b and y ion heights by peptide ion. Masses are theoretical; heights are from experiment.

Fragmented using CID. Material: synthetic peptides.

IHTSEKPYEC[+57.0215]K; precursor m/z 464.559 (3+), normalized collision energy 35
- (251.150,42) (b2)
- (307.143,16) (y2)
- (348.687,33) (b6++)
- (352.198,5) (b3)
- (397.214,4) (b7++)
- (412.702,5) (y6++)
- (436.186,5) (y3)
- (439.230,5) (b4)
- (520.740,18) (y8++)
- (543.267,9) (b9++)
- (568.273,9) (b5)
- (571.263,100) (y9++)
- (599.249,5) (y4)
- (623.282,15) (b10++)
- (639.793,16) (y10++)
- (696.302,29) (y5)

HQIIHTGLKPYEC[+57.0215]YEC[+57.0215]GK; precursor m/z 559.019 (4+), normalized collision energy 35
- (204.134,4) (y2)
- (266.125,14) (b2)
- (300.840,9) (b8+++)
- (315.180,29) (b5++)
- (328.639,4) (y5++)
- (343.538,8) (b9+++)
- (364.165,28) (y3)
- (365.703,20) (b6++)
- (379.209,13) (b3)
- (394.214,3) (b7++)
- (408.654,11) (y6++)
- (430.244,7) (b11+++)
- (450.756,8) (b8++)
- (473.176,17) (y7++)
- (492.293,33) (b4)
- (493.208,28) (y4)
- (514.804,17) (b9++)
- (526.601,18) (b13+++)
- (535.574,7) (y13+++)
- (554.707,30) (y8++)
- (563.330,3) (b10++)
- (581.261,22) (y14+++)
- (603.234,21) (y9++)
- (618.955,4) (y15+++)
- (623.970,12) (b15+++)
- (629.352,9) (b5)
- (644.862,7) (b11++)
- (656.271,47) (y5)
- (667.281,12) (y10++)
- (677.313,5) (b16+++)
- (696.321,18) (b17+++)
- (699.336,28) (y17+++)
- (709.383,5) (b12++)
- (723.823,8) (y11++)
- (752.334,50) (y12++)
- (787.421,1) (b7)
- (789.398,7) (b13++)
- (802.858,100) (y13++)
- (816.302,41) (y6)
- (871.387,9) (y14++)
- (900.505,3) (b8)
- (927.929,7) (y15++)
- (935.451,4) (b15++)
- (945.344,13) (y7)
- (1108.407,1) (y8)
- (1205.460,12) (y9)

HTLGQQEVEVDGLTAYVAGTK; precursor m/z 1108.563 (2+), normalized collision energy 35
- (352.198,1) (b3)
- (376.219,8) (y4)
- (475.287,10) (y5)
- (537.278,6) (b5)
- (597.822,1) (y12++)
- (638.351,16) (y6)
- (647.307,5) (b12++)
- (665.337,7) (b6)
- (703.849,1) (b13++)
- (709.388,11) (y7)
- (754.373,1) (b14++)
- (776.399,7) (y15++)
- (789.892,2) (b15++)
- (794.379,16) (b7)
- (810.436,21) (y8)
- (871.423,2) (b16++)
- (893.448,28) (b8)
- (920.957,2) (b17++)
- (923.520,5) (y9)
- (980.541,100) (y10)
- (984.987,2) (b19++)
- (989.510,6) (y19++)
- (1022.490,28) (b9)
- (1035.510,2) (b20++)
- (1040.034,6) (y20++)
- (1095.568,36) (y11)
- (1121.559,24) (b10)
- (1194.636,38) (y12)
- (1236.585,69) (b11)
- (1293.607,6) (b12)
- (1323.679,61) (y13)
- (1406.691,22) (b13)
- (1422.747,39) (y14)
- (1507.739,10) (b14)
- (1551.790,26) (y15)
- (1578.776,16) (b15)
- (1679.849,15) (y16)
- (1741.839,18) (b16)
- (1807.907,4) (y17)
- (1840.908,24) (b17)
- (1864.929,27) (y18)
- (1911.945,14) (b18)
- (1968.966,4) (b19)
- (1978.013,31) (y19)

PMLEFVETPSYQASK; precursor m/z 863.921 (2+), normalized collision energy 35
- (305.182,2) (y3)
- (342.185,9) (b3)
- (390.698,3) (y7++)
- (433.241,5) (y4)
- (441.222,3) (y8++)
- (471.227,19) (b4)
- (555.277,2) (y10++)
- (596.304,3) (y5)
- (618.296,23) (b5)
- (628.812,1) (y11++)
- (683.336,3) (y6)
- (693.333,6) (y12++)
- (717.364,39) (b6)
- (749.875,6) (y13++)
- (780.389,73) (y7)
- (815.395,6) (y14++)
- (846.407,100) (b7)
- (881.436,43) (y8)
- (947.454,34) (b8)
- (1010.479,61) (y9)
- (1044.507,1) (b9)
- (1109.547,41) (y10)
- (1131.539,3) (b10)
- (1256.616,31) (y11)
- (1294.602,3) (b11)
- (1385.658,11) (y12)
- (1422.661,2) (b12)
- (1493.698,3) (b13)
- (1498.742,6) (y13)
- (1580.730,3) (b14)

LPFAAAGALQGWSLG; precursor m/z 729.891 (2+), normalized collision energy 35
- (276.155,18) (y3)
- (358.213,7) (b3)
- (429.250,25) (b4)
- (500.287,21) (b5)
- (519.256,14) (y5)
- (571.324,21) (b6)
- (628.345,11) (b7)
- (647.315,29) (y6)
- (699.382,46) (b8)
- (760.399,14) (y7)
- (812.466,29) (b9)
- (888.457,14) (y9)
- (940.525,46) (b10)
- (959.495,25) (y10)
- (997.547,18) (b11)
- (1030.532,14) (y11)
- (1183.626,100) (b12)
- (1270.658,21) (b13)